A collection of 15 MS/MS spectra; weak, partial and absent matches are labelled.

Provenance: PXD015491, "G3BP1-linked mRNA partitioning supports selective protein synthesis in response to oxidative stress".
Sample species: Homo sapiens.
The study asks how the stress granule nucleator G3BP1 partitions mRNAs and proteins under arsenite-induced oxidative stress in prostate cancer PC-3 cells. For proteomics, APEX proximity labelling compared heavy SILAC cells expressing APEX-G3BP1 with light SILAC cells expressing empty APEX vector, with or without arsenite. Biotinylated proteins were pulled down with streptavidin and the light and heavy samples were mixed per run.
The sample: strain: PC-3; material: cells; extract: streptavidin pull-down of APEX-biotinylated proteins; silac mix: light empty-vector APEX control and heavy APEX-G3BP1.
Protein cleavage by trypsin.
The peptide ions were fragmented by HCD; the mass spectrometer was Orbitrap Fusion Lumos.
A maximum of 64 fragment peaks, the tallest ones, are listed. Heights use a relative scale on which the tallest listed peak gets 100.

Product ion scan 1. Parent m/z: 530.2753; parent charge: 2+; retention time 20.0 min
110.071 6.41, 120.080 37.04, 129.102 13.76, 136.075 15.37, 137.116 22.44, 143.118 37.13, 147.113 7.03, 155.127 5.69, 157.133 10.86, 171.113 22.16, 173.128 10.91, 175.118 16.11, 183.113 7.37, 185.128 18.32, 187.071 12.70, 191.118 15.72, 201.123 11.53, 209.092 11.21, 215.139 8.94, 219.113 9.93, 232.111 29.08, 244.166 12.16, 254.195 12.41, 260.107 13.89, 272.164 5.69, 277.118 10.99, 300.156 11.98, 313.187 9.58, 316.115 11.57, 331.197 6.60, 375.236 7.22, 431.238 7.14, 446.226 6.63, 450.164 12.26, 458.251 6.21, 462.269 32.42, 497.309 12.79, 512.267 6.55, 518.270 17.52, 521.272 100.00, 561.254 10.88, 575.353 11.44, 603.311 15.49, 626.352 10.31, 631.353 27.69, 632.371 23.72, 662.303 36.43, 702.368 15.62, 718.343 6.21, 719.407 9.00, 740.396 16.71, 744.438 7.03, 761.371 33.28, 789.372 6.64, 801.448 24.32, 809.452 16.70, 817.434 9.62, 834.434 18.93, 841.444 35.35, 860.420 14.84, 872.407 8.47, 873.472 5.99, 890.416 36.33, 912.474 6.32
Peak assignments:
mz,ion
120.080,F immonium
185.128,y1
191.118,a2
219.113,b2
313.187,y2
497.309,y4
521.272,prec-18^2
626.352,y5
740.396,y6
841.444,y7
912.474,y8
Top hit: FATNEAIQR[+10.0083]
Chance of being right: 95%
Next best: none

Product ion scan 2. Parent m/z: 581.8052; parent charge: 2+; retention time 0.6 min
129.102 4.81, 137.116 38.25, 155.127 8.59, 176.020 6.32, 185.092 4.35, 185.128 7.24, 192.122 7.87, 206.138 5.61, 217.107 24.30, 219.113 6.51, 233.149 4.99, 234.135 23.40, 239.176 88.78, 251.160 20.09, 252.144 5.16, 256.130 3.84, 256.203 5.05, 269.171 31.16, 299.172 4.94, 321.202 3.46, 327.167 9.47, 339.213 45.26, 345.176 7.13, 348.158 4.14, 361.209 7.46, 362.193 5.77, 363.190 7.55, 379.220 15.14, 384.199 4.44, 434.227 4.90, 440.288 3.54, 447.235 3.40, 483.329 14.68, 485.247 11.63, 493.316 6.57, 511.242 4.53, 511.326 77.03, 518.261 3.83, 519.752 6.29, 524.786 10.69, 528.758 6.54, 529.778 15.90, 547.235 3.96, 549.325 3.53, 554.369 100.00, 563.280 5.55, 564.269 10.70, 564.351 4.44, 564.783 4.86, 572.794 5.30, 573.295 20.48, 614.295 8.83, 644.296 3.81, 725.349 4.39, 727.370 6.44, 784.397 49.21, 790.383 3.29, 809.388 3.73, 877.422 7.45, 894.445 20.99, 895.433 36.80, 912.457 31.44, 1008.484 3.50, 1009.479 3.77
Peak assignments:
mz,ion
137.116,y1-18
155.127,y1
233.149,b2-18
234.135,b2-17
251.160,b2
252.144,y2-17
269.171,y2
299.172,internal QGL
361.209,b3-18
362.193,b3-17
379.220,b3
384.199,y3
485.247,y4
524.786,y9^2
549.325,b5
573.295,prec-17^2
614.295,y5
727.370,y6
784.397,y7
877.422,b8-17
894.445,b8
895.433,y8-17
912.457,y8
1008.484,b9
1009.479,b9+i
Top hit: NK[+8.0142]QGLETDNK[+8.0142]
Chance of being right: 99%
Next best: none

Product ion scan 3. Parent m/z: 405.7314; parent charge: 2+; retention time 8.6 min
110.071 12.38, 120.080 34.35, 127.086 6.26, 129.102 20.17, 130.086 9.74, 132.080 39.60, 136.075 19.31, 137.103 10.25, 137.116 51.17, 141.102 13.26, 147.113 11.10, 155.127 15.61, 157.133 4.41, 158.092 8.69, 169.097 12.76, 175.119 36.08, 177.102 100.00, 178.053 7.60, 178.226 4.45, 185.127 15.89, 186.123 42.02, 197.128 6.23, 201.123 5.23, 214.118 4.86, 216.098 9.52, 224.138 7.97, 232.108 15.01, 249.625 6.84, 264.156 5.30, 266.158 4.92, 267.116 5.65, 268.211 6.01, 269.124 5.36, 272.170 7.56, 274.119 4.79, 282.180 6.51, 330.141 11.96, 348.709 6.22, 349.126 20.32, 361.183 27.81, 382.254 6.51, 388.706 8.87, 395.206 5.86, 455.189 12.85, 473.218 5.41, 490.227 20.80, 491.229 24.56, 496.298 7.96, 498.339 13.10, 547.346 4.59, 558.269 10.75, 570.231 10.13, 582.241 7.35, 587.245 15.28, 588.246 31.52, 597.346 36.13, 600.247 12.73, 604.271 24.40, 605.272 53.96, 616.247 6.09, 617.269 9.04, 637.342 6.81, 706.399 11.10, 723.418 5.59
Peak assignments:
mz,ion
137.116,y1-18
155.127,y1
186.123,a2
214.118,b2
268.211,y2
348.709,y6^2
382.254,y3
496.298,y4
597.346,y5
Top hit: NVTNNLK[+8.0142]
Chance of being right: 90%
Next best: none

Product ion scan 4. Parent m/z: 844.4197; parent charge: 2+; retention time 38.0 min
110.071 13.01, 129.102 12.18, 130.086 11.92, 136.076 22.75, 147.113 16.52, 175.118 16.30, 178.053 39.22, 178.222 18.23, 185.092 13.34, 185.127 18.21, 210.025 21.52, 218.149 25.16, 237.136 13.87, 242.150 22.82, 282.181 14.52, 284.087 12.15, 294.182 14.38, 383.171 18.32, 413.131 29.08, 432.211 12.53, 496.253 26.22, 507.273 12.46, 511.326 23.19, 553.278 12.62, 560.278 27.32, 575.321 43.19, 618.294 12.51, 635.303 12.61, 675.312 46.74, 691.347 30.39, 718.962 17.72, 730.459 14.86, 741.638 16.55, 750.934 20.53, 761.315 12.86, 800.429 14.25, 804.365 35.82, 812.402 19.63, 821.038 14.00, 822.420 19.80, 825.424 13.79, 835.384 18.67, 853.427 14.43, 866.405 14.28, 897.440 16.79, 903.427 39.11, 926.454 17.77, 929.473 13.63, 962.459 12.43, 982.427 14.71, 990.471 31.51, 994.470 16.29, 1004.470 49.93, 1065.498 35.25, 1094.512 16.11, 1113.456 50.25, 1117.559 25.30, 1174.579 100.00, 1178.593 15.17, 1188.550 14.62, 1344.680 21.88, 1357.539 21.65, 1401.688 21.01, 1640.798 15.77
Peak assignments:
mz,ion
129.102,y1-18
130.086,y1-17
147.113,y1
218.149,y2
383.171,b6-18
496.253,b7-18
553.278,b8-18
618.294,y5
675.312,y6
804.365,y7
903.427,y8
1004.470,y9
1117.559,y10
1174.579,y11
1344.680,y13
1401.688,y14
Top hit: GAGTGGLGLTVEGPC[+57.0215]E[+14.0157]AK
Chance of being right: 90%
Next best: none

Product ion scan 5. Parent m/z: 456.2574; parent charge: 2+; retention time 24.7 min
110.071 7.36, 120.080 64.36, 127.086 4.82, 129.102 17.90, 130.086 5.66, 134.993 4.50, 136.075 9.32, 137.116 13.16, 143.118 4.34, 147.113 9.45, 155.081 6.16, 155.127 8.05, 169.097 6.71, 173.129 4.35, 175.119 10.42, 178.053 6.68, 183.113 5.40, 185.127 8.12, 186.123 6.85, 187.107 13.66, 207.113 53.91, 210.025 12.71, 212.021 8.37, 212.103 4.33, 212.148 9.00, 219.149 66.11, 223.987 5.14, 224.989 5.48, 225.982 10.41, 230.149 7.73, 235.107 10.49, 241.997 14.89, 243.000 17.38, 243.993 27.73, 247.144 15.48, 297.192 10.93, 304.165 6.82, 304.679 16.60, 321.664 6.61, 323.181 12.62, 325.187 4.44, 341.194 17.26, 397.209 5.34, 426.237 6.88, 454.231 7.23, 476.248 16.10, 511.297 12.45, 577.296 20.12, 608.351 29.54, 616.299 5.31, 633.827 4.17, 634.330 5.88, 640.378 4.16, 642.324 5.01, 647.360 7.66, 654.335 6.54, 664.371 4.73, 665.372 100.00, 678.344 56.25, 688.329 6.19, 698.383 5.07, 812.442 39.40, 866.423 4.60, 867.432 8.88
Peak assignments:
mz,ion
120.080,F immonium
127.086,internal GP-28
137.116,y1-18
155.081,internal GP
155.127,y1
212.103,internal GPG
212.148,y2
219.149,a2
247.144,b2
304.165,b3
304.679,y6^2
323.181,y3-18
325.187,internal GPGI
341.194,y3
397.209,internal PGIE
454.231,internal PGIEG
511.297,y5
608.351,y6
647.360,y7-18
665.372,y7
812.442,y8
Top hit: VFGPGIEGK[+8.0142]
Chance of being right: 99%
Next best: none

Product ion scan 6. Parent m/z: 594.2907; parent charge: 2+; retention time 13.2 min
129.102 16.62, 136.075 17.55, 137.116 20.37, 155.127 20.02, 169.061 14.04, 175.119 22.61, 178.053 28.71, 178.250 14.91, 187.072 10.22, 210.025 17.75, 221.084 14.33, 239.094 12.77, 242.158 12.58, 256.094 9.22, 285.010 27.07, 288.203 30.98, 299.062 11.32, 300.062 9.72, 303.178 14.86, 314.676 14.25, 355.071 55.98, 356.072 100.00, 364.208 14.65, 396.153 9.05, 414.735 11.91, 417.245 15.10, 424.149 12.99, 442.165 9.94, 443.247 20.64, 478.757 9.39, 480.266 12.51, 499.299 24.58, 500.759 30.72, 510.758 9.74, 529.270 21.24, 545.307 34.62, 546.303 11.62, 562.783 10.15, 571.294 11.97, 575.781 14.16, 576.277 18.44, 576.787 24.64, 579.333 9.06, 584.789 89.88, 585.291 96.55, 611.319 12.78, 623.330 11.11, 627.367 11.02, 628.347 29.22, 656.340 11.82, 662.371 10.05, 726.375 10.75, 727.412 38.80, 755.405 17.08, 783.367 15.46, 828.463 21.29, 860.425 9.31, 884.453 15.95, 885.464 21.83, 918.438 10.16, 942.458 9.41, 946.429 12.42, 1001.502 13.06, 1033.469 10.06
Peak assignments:
mz,ion
136.075,Y immonium
137.116,y1-18
155.127,y1
242.158,y2
585.291,prec-18^2
623.330,b5
783.367,b6
918.438,a7
946.429,b7
1033.469,b8
Top hit: R[+10.0083]AQAWC[+57.0215]YSK[+8.0142]
Chance of being right: 40%
Next best: something else (prob. 60%)

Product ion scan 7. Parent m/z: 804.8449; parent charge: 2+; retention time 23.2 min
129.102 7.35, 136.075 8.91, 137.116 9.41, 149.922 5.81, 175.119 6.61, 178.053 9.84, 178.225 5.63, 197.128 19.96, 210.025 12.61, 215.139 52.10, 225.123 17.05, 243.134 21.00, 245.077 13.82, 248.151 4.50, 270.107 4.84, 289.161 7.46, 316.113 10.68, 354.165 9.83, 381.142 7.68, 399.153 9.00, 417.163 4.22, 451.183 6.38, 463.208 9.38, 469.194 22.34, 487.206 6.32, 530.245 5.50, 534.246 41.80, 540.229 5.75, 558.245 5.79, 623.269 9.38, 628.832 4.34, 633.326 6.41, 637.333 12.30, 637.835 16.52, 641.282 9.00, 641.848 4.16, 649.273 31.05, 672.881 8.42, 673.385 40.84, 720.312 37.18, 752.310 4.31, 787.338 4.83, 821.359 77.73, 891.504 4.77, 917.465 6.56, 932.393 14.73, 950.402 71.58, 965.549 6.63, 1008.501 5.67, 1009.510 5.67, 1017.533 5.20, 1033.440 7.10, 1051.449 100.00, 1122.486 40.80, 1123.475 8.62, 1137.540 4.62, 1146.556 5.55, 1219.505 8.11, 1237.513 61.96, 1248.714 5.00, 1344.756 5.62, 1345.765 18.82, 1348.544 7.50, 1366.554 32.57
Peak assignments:
mz,ion
175.119,y1
215.139,a2
225.123,b2-18
243.134,b2
245.077,internal DE
316.113,internal DEA
417.163,internal DEAT
469.194,b4-18
487.206,b4
530.245,a5
540.229,b5-18
558.245,b5
641.282,b6-18
821.359,y7
932.393,y8-18
950.402,y8
1033.440,y9-18
1051.449,y9
1122.486,y10
1348.544,y12-18
1366.554,y12
Top hit: ELDEATESNEAM[+57.0215]GR
Chance of being right: 25%
Next best: ELDEATESNE[+57.0215]AMGR (prob. 5%); ELEDATESNE[+57.0215]AMGR (prob. 5%); something else (prob. 65%)

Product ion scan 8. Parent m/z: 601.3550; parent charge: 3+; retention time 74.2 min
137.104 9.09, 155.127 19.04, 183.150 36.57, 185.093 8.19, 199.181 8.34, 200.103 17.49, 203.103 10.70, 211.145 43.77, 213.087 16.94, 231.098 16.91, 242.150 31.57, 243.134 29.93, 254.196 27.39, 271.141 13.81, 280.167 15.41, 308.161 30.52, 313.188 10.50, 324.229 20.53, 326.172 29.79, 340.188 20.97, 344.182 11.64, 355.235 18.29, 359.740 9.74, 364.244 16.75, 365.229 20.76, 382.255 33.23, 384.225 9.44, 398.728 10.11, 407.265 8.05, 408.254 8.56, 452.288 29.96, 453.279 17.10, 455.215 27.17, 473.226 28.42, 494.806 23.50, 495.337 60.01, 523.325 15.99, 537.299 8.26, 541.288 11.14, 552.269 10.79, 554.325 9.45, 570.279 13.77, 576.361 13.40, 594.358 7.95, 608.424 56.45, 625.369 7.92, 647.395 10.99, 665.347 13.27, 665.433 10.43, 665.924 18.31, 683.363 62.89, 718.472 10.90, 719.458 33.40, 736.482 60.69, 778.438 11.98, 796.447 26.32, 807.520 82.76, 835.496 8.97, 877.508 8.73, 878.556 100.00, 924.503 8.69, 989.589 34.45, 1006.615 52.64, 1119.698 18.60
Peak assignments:
mz,ion
155.127,y1
183.150,internal PL-28
200.103,internal QA
203.103,a2
211.145,internal PL
213.087,b2-18
231.098,b2
242.150,internal IQ
243.134,internal LE
254.196,y2
271.141,internal QAA
313.188,internal IQA
324.229,internal PLI
326.172,b3-18
340.188,internal LEP
344.182,b3
355.235,internal LIQ
364.244,y3-18
365.229,y3-17
382.255,y3
384.225,internal IQAA
452.288,internal PLIQ
455.215,b4-18
473.226,b4
495.337,y4
523.325,internal PLIQA
552.269,b5-18
570.279,b5
594.358,internal PLIQAA
608.424,y5
665.347,b6-18
683.363,b6
719.458,y6-17
736.482,y6
778.438,b7-18
796.447,b7
807.520,y7
878.556,y8
924.503,b8
989.589,y9-17
1006.615,y9
1119.698,y10
Top hit: ETLEPLIQAAQLLQVK[+8.0142]
Chance of being right: 99%
Next best: none

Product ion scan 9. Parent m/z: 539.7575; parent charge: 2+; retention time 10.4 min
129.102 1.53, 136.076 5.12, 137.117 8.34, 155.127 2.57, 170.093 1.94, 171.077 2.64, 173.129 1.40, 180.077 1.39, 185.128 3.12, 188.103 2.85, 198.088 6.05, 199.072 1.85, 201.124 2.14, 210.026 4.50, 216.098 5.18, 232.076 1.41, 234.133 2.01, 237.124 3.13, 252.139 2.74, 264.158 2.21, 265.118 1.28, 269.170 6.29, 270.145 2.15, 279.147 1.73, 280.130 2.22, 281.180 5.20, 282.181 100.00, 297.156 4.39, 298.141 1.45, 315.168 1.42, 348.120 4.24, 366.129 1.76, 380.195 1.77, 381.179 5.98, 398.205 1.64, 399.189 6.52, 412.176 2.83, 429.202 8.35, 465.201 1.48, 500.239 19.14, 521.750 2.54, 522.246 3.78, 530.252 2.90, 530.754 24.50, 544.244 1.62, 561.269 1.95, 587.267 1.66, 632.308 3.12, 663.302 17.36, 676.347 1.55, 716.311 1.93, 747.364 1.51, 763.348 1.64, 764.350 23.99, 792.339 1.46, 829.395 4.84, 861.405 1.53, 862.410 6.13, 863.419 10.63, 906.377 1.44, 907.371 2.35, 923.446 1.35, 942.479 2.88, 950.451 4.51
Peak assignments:
mz,ion
136.076,Y immonium
137.117,y1-18
155.127,y1
173.129,internal VT-28
188.103,a2
198.088,b2-18
199.072,b2-17
201.124,internal VT
216.098,b2
232.076,internal AC[+57.0215]
237.124,internal TY-28
265.118,internal TY
269.170,y2
297.156,b3-18
298.141,b3-17
315.168,b3
398.205,b4-18
399.189,b4-17
412.176,y3-17
429.202,y3
500.239,y4
530.754,prec-18^2
561.269,b5-18
632.308,b6-18
663.302,y5
764.350,y6
792.339,b7-18
863.419,y7
906.377,b8-18
907.371,b8-17
950.451,y8
Top hit: QSVTYAC[+57.0215]NK[+8.0142]
Chance of being right: 99%
Next best: none

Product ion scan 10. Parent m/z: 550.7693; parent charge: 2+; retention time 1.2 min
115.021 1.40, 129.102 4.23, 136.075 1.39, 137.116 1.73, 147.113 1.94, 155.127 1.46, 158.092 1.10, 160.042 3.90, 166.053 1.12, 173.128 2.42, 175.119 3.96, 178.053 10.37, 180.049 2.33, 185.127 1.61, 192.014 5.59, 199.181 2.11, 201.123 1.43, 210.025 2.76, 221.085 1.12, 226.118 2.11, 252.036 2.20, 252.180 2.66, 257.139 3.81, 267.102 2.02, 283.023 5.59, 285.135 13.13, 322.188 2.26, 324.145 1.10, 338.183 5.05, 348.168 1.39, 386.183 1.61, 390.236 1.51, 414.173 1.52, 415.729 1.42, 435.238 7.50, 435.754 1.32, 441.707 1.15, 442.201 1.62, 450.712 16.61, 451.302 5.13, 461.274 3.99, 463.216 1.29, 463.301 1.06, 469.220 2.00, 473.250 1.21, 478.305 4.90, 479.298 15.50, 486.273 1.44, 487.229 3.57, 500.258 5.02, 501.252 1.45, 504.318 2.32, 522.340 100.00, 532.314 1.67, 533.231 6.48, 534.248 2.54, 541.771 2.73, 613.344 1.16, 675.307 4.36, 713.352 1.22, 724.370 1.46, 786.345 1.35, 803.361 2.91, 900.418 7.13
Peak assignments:
mz,ion
137.116,y1-18
155.127,y1
173.128,a2
201.123,b2
441.707,y9-18^2
442.201,y9-17^2
450.712,y9^2
473.250,y5
541.771,prec-18^2
675.307,y7
786.345,y8-17
803.361,y8
900.418,y9
Top hit: VTPQSDGSSSK[+8.0142]
Chance of being right: 75%
Next best: something else (prob. 25%)

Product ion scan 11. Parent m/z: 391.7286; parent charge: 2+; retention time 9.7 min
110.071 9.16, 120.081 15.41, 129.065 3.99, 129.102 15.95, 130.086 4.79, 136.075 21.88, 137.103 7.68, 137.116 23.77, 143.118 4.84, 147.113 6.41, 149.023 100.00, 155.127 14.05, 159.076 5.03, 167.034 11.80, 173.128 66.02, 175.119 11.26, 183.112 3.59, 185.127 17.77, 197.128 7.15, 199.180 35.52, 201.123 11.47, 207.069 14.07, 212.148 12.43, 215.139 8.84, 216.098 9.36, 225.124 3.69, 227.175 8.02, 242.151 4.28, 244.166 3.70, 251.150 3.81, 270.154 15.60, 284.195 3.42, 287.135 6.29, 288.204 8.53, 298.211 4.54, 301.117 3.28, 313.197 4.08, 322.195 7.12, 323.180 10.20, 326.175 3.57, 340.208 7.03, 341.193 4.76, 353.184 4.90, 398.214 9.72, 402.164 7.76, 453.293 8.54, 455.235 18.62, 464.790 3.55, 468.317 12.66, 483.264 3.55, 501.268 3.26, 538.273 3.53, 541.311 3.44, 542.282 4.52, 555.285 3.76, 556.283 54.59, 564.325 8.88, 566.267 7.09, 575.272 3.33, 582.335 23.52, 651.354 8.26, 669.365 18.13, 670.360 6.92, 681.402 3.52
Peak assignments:
mz,ion
137.116,y1-18
155.127,y1
199.180,a2
216.098,internal TGG
227.175,b2
270.154,y2
287.135,internal TGGA
301.117,internal GGAD
323.180,y3-18
341.193,y3
398.214,y4
455.235,y5
538.273,y6-18
556.283,y6
651.354,y7-18
669.365,y7
Top hit: ILTGGADK[+8.0142]
Chance of being right: 99%
Next best: none

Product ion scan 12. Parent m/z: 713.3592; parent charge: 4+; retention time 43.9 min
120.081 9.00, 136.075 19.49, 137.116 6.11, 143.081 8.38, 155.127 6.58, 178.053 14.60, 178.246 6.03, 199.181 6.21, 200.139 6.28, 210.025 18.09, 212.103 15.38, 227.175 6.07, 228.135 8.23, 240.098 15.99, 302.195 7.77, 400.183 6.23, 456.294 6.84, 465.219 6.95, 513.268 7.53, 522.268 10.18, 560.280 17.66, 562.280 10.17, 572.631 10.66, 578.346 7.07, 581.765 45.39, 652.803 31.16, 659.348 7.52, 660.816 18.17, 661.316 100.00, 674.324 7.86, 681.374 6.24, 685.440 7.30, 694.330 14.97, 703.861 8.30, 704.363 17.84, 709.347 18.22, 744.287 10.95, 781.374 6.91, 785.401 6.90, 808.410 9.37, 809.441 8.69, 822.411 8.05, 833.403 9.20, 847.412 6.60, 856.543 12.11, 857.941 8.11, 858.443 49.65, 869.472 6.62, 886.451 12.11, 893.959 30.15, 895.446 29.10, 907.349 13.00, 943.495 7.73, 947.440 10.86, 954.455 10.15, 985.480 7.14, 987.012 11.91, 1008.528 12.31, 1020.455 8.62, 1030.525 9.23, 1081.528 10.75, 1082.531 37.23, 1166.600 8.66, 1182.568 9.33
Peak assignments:
mz,ion
120.081,F immonium
137.116,y1-18
155.127,y1
572.631,y14^3
694.330,b8
858.443,y14^2
893.959,y15^2
943.495,y16^2
947.440,b11-18
987.012,y17^2
1030.525,y18^2
Top hit: GGHSGQLGPSSVAPSFR[+10.0083]PEDELEHLTK[+8.0142]
Chance of being right: 90%
Next best: none

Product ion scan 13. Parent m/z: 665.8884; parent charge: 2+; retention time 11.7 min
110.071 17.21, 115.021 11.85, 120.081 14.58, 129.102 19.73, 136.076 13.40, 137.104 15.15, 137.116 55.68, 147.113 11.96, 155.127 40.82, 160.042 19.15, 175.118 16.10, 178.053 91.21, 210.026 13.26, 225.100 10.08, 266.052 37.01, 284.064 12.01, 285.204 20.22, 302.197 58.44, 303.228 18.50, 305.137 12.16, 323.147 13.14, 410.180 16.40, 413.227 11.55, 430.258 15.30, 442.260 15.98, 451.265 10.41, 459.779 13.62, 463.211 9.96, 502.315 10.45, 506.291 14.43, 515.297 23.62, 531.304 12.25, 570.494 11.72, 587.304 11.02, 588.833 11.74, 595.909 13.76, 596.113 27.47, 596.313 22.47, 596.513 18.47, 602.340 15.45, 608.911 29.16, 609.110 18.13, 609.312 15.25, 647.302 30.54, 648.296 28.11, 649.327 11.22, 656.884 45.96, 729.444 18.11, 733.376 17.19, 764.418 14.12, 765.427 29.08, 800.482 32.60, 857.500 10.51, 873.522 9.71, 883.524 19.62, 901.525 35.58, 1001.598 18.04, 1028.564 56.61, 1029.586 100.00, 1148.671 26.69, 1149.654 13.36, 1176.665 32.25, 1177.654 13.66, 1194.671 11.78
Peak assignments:
mz,ion
120.081,F immonium
137.116,y1-18
155.127,y1
302.197,y2
303.228,b2
413.227,y3-17
430.258,y3
442.260,b8-18^2
451.265,b8^2
506.291,b9-18^2
515.297,b9^2
531.304,y4
588.833,b10^2
602.340,y5
656.884,prec-18^2
729.444,b6
800.482,b7
883.524,b8-18
901.525,b8
1001.598,a9
1028.564,y9
1029.586,b9
1176.665,b10
1177.654,y10-17
1194.671,y10
Top hit: K[+8.0142]R[+10.0083]PETVATQFK[+8.0142]
Chance of being right: 99%
Next best: none

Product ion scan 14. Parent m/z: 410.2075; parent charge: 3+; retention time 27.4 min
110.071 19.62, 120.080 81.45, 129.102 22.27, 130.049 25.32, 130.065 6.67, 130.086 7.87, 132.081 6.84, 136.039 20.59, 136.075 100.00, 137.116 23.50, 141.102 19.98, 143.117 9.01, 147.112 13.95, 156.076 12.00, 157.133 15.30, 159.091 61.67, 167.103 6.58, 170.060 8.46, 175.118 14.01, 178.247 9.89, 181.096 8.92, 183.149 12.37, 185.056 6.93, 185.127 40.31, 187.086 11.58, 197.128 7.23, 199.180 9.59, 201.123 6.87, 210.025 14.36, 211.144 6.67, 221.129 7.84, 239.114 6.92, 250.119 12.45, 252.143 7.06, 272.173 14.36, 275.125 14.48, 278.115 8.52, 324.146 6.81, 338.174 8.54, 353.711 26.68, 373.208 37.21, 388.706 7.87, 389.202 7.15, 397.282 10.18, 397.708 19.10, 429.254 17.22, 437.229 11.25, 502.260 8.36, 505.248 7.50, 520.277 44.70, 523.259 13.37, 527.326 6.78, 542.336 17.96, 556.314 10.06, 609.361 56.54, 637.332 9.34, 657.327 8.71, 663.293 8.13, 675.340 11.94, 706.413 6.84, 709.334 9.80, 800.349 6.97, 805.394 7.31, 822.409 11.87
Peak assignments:
mz,ion
120.080,F immonium
159.091,W immonium
185.127,y1
252.143,b2
373.208,y3
389.202,y6^2
502.260,y4-18
505.248,b5-18
520.277,y4
523.259,b5
709.334,b6
Top hit: K[+8.0142]DAEAWFTSR[+10.0083]
Chance of being right: 99%
Next best: none

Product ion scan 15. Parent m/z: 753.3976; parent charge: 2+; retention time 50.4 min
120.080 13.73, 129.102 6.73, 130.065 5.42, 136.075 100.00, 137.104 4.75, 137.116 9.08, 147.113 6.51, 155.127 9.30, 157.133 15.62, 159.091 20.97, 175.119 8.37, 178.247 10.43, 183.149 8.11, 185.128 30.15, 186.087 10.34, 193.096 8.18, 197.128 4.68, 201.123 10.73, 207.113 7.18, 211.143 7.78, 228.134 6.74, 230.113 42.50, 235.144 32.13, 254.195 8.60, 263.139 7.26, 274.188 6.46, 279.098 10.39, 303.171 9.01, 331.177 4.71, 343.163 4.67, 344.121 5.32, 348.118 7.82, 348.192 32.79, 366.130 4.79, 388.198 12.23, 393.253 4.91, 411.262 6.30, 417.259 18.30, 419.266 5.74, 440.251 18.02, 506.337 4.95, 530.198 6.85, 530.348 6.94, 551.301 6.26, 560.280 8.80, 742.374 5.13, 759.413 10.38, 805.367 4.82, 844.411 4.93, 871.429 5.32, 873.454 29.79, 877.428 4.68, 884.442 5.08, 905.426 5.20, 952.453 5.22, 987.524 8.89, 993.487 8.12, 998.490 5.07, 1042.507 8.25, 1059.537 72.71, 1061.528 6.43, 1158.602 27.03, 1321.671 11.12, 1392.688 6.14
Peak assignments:
mz,ion
136.075,Y immonium
137.116,y1-18
155.127,y1
157.133,a2
159.091,W immonium
185.128,b2
235.144,internal YV-28
254.195,y2
263.139,internal YV
343.163,internal NDI
344.121,internal NND
348.192,b3
417.259,y3
530.198,internal WNND
530.348,y4
759.413,y6
873.454,y7
1042.507,y8-17
1059.537,y8
1158.602,y9
1321.671,y10
Top hit: LAYVWNNDIYVK[+8.0142]
Chance of being right: 99%
Next best: none